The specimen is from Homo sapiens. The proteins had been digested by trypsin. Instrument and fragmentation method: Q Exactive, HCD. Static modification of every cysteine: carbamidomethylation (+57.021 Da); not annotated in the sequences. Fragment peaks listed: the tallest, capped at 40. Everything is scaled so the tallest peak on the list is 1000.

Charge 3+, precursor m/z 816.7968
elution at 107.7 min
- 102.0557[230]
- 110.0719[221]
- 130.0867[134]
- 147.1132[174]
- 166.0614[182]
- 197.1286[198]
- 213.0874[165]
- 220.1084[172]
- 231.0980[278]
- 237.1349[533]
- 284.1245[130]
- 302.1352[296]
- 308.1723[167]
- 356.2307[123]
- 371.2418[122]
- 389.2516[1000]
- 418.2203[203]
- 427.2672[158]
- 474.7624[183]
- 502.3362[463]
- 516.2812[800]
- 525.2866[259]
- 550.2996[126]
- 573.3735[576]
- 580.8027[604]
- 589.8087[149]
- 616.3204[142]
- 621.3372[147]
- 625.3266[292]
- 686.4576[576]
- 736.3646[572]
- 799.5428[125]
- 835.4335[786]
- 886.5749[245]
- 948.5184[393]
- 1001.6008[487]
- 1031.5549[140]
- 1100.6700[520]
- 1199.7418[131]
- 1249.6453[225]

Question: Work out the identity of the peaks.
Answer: y_1 +K = 147.1132, y_2 +K(+114.04) = 389.2516, y_3 +I = 502.3362, y_4 +A = 573.3735, y_5 +L = 686.4576, y_6 +I = 799.5428, y_7 +S = 886.5749, y_8 +D = 1001.6008, y_9 +V = 1100.6700, y_10 +V = 1199.7418, b_2 +VH = 237.1349, b_3 +A = 308.1723, b_5 +EL = 550.2996, b_6 +A = 621.3372, b_7 +D = 736.3646, b_8 +V = 835.4335, b_8++ = 418.2203, b_9 +L = 948.5184, b_9++ = 474.7624, b_10++ +T = 525.2866, b_11++ +E = 589.8087, b_12 +A = 1249.6453, b_12++ = 625.3266, y_1-NH3 = 130.0867, y_2-H2O = 371.2418, b_10-H2O = 1031.5549, b_10-H2O++ = 516.2812, b_11-H2O++ = 580.8027, b_12-H2O++ = 616.3204, internal TE-H2O = 213.0874, internal TE = 231.0980, internal TEA-H2O = 284.1245, internal TEA = 302.1352, internal IK(+114.04) = 356.2307, internal AIK(+114.04) = 427.2672, imm(E) = 102.0557, imm(H) = 110.0719

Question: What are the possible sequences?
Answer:
1. VHAELADVLTEAVVDSILAIK(+114.04)K	almost certain, 99%

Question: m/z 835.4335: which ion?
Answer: m/z 835.4335 is assigned as b_8, that is, the first 8 residues (VHAELADV), charge 1+.

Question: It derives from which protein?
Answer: T-complex protein 1 subunit zeta (CCT6A, P40227), residues 160 to 181.

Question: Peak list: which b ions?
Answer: b2, b3, b5, b6, b7, b8, b9, b10, b11 and b12.